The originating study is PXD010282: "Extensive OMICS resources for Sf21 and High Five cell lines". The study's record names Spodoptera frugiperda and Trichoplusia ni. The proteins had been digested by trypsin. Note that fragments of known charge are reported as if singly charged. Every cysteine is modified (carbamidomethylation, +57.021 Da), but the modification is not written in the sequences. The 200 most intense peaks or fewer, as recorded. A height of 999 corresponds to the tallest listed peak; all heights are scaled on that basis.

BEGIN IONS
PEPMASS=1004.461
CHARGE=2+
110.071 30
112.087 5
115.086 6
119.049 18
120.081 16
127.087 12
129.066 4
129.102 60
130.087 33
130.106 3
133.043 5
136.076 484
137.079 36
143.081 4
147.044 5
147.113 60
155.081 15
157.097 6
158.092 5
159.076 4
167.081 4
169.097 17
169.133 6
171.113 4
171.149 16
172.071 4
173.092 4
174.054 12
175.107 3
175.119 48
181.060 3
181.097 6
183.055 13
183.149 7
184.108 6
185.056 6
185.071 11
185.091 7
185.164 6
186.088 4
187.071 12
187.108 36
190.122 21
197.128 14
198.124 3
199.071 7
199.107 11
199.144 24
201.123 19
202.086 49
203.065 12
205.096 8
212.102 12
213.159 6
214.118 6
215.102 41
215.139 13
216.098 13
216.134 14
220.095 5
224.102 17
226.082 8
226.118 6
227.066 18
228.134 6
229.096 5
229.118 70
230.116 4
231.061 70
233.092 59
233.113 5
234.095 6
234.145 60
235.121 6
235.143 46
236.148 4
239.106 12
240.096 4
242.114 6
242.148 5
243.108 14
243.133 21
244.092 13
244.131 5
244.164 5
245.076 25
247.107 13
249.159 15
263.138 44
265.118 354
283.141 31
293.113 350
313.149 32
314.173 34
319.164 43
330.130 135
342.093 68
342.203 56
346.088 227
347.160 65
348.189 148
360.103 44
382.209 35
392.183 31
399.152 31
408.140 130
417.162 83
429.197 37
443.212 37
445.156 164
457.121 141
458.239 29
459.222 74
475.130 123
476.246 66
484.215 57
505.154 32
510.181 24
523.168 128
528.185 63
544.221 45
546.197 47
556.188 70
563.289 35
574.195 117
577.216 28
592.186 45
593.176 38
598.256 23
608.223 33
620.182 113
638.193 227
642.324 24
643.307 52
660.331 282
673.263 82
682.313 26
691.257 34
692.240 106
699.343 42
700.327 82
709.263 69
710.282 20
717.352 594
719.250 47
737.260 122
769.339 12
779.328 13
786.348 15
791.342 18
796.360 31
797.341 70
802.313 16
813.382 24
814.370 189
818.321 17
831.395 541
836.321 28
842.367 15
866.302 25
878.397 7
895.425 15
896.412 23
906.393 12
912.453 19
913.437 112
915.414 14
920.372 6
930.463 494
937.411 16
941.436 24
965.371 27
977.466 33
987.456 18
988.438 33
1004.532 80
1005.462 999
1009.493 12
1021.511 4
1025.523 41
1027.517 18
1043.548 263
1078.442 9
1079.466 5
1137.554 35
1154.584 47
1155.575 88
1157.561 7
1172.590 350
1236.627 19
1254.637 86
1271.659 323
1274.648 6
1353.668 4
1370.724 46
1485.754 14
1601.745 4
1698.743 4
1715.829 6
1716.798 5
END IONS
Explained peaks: y1 +K = 147.113, y2 +S = 234.145, y3 +N = 348.189, y4 +Q = 476.246, y6 +PS = 660.331, y7 +G = 717.352, y8 +N = 831.395, y9 +V = 930.463, y10 +I = 1043.548, y11 +E = 1172.590, y12 +V = 1271.659, y13 +V = 1370.724, y14 +D = 1485.754, b2 +YE = 293.113, b3 +D = 408.140, b4 +D = 523.168, b5 +D = 638.193, b6 +V = 737.260, b8 +VE = 965.371, y1-H2O = 129.102, y1-NH3 = 130.087, y2-H2O = 216.134, y4-H2O = 458.239, y4-NH3 = 459.222, y6-H2O = 642.324, y6-NH3 = 643.307, y7-H2O = 699.343, y7-NH3 = 700.327, y8-H2O = 813.382, y8-NH3 = 814.370, y9-H2O = 912.453, y9-NH3 = 913.437, y11-H2O = 1154.584, y12-NH3 = 1254.637, b4-H2O = 505.154, b5-H2O = 620.182, b6-H2O = 719.250, b7-H2O = 818.321, a2 = 265.118, a6 = 709.263, internal GP-CO = 127.087, internal GP = 155.081, internal PS-CO = 157.097, internal PS-H2O = 167.081, internal VV-CO = 171.149, internal NG = 172.071, internal PS = 185.091, internal IV-CO = 185.164, internal DV-CO = 187.108, internal VV = 199.144, internal VE-CO = 201.123, internal DD-CO = 203.065, internal IV = 213.159, internal VN = 214.118, internal DV = 215.102, internal EI-CO = 215.139, internal SQ = 216.098, internal GPS-H2O = 224.102, internal ED-H2O = 227.066, internal VE = 229.118, internal DD = 231.061, internal GPS = 242.114, internal QN = 243.108, internal EI = 243.133, internal ED = 245.076, internal PSQ = 313.149, internal DVV = 314.173, internal DDV = 330.130, internal EDD-H2O = 342.093, internal VEI = 342.203, internal DDD = 346.088, internal EDD = 360.103, internal DDVV = 429.197, internal DVVE = 443.212, internal DDDV = 445.156, internal EDDD = 475.130, Y immonium = 136.076, y1-H2O M+1 = 130.106, Y immonium M+1 = 137.079
Shortlist:
* YEDDDVVEIVNGPSQNSK, probability 0.99
Mods: none; Elemental formula: C84H130N22O35; Theoretical neutral mass: 2006.9069 Da; Explained intensity: 67%; Bonds covered: 15 of 17; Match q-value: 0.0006; Precursor neutral mass: 2006.907 Da; Residues the ladder does not order: Y1-E2, P13-S14